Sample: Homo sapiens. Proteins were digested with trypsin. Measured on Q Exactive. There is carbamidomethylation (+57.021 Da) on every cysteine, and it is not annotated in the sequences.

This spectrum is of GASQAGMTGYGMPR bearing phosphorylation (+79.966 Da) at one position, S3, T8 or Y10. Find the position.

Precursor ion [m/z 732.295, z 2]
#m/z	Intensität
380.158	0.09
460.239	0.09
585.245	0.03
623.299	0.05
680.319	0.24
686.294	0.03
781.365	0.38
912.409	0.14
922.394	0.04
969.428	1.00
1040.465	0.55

The fragment evidence, y7 at 781.365, y9 at 969.428 and y10 at 1040.465, agrees with S3 but not with T8. A modification at S3 accounts for y7 at 781.365, y9 at 969.428 and y10 at 1040.465, whereas one at Y10 does not. Answer: S3 (GAS[Phospho]QAGMTGYGMPR).

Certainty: 99%
Identified fragments:
969.43,y9
1040.47,y10
781.37,y7
680.32,y6
912.41,y8
460.24,y4
623.30,y5
585.25,b7-H3PO4
686.29,b8-H3PO4